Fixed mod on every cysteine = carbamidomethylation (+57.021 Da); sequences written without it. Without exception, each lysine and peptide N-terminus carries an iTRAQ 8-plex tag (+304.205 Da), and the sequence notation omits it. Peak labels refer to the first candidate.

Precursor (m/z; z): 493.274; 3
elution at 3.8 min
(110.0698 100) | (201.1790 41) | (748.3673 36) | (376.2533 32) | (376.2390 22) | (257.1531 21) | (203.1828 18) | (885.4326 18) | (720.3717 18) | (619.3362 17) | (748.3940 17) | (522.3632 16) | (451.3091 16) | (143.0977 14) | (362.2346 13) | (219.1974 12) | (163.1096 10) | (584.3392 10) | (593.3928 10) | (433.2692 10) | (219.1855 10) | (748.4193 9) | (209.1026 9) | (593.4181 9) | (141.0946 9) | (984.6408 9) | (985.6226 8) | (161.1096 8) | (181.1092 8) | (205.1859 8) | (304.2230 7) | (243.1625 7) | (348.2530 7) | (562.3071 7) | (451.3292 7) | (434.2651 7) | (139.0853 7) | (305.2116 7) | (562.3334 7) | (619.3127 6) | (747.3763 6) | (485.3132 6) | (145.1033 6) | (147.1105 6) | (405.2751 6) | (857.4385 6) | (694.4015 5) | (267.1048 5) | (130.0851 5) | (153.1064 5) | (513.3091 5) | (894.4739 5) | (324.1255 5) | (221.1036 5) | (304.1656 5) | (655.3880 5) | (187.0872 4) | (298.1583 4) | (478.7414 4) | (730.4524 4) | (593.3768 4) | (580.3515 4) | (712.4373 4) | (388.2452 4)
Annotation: 451.3091 = y1 +K, 522.3632 = y2 +A, 593.3928 = y3 +A, 730.4524 = y4 +H, 362.2346 = b1 +G, 433.2692 = b2 +A, 562.3071 = b3 +E, 619.3362 = b4 +G, 748.3673 = b5 +E, 885.4326 = b6 +H, 478.7414 = b7^2 +A, 712.4373 = y4-H2O, 405.2751 = a2, 857.4385 = a6, 324.1255 = GEH internal, 110.0698 = Imm-H, 305.2116 = whole tag
Interpretation: GAEGEHAAK
ID confidence: high, 99%
Could also be: none in contention
PTMs: only the fixed ones | Formula: C49[13C]14H104N18[15N]2O20 | Bond coverage: 8 of 8 | Order taken from the database: none

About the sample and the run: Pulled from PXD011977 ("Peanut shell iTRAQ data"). The sample was taken from Arachis hypogaea. Sample conditions: run type: fraction series; material: shell; extract: high-pH reversed-phase peptide fraction; itraq channels: mixed treatment conditions. Protease used: trypsin. Source instrument: TripleTOF 5600.